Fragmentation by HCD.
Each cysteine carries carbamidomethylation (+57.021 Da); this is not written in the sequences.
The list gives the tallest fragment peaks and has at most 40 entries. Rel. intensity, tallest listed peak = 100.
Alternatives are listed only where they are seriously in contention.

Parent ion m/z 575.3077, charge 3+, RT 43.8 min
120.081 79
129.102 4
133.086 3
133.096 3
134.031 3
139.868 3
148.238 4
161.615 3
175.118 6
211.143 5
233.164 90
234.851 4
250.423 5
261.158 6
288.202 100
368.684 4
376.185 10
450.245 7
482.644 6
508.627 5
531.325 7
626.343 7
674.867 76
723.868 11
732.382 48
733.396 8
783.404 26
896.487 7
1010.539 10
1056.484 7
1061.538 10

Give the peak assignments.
{"y1 +R": 175.12, "y2 +L": 288.20, "y4 +KD": 531.33, "y6 +HD": 783.40, "y7 +L": 896.49, "y8 +N": 1010.54, "y10(2+) +LQ": 626.34, "y11(2+) +P": 674.87, "y11(3+)": 450.25, "y12(2+) +D": 732.38, "b2 +FI": 261.16, "b3 +D": 376.19, "y12-17(2+)": 723.87, "b9-17": 1061.54, "a2": 233.16, "int. PL": 211.14, "Imm-F": 120.08}

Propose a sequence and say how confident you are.
FIDPLQNLHDKDLR
Conf.: very strong
Not ruled out: none close